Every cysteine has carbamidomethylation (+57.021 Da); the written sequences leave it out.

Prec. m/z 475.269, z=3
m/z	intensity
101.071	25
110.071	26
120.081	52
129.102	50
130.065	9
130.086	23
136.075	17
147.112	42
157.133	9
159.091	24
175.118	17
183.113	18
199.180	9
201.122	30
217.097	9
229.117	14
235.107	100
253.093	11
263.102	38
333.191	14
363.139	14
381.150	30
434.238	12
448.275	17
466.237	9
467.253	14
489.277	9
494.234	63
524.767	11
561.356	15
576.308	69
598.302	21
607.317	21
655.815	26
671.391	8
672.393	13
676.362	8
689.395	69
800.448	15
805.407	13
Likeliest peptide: HDQLLQQLSTLK
Conf.: 99%
Other possibilities: none in contention
Calculated monoisotopic mass: 1422.7831 Da; Share of listed intensity explained: 38%; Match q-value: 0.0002; Observed mass: 1422.785 Da; Residues the ladder does not order: H1-D2, S9-L11
Fragment ions:
* 101.071 = imm(Q)
* 110.071 = imm(H)
* 129.102 = y1-H2O
* 130.086 = y1-NH3
* 147.112 = y1
* 253.093 = b2
* 363.139 = b3-H2O
* 381.150 = b3
* 448.275 = y4
* 466.237 = a4
* 494.234 = b4
* 561.356 = y5
* 607.317 = b5
* 672.393 = y6-NH3
* 800.448 = y7-NH3

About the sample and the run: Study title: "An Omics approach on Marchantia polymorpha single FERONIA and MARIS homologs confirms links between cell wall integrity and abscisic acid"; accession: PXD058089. The sample was prepared from Marchantia polymorpha. Experimental condition: run type: fraction series; material: thallus with rhizoids; pooled conditions: Tak-1, Tak-2, Mpfer-1, Mpmri-1; extract: strong cation exchange fractionation; fraction: SCX fraction 8. Protease for the digest: trypsin. Spectra from Q Exactive Plus, fragmentation method HCD.